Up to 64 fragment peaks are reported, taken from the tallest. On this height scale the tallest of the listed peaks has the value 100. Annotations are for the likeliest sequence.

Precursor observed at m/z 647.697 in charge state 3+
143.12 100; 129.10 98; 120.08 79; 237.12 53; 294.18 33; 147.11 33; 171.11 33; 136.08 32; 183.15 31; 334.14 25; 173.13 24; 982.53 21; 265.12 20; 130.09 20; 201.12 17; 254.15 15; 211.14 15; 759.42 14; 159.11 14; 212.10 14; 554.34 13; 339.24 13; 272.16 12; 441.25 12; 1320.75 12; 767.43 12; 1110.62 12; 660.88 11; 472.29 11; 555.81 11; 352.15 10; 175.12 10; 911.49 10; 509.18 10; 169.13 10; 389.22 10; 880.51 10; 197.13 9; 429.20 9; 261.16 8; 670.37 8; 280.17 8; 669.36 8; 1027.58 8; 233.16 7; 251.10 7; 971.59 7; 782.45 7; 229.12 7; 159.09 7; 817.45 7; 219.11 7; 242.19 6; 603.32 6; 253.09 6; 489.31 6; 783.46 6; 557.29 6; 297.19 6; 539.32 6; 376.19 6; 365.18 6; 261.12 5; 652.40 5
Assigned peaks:
147.11,y1
294.18,y2
441.25,y3
554.34,y4
669.36,y5
782.45,y6
911.49,y7
982.53,y8
1110.62,y9
555.81,y9²⁺
1320.75,y11
660.88,y11²⁺
171.11,b2
272.16,b3
129.10,y1-H2O
130.09,y1-NH3
254.15,b3-H2O
603.32,b6-H2O
143.12,a2
169.13,VP-CO internal
183.15,PL-CO internal
197.13,VP internal
201.12,ID-CO internal
211.14,PL internal
229.12,ID internal
233.16,LF-CO internal
237.12,TY-CO internal
242.19,LK internal
251.10,YS internal
261.16,LF internal
265.12,TY internal
334.14,TYS-H2O internal
339.24,PLK internal
352.15,TYS internal
376.19,DLF internal
429.20,AEID internal
539.32,PLKAE internal
652.40,PLKAEI internal
120.08,imm. F
136.08,imm. Y
Peptide candidates:
- GLTYSVPLKAEIDLFFK (very strong, 99%)
Modified residues: none; Elemental formula: C94H145N19O25; Bond coverage: 12 of 16; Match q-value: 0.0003; Source protein: DNA-directed RNA polymerase subunit beta (rpoB, Q73JJ7); Species: Treponema denticola; Neutral mass: 1940.069 Da; Residues whose order the peaks leave open: G1-L2, Y4-V6, P7-L8

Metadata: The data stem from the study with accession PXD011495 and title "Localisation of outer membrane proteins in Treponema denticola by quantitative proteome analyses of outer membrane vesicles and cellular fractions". The analysed material came from Treponema denticola ATCC 35405. Conditions of this sample: strain: ATCC 35405. enzyme=trypsin. Note that the data were acquired on Q Exactive with HCD fragmentation.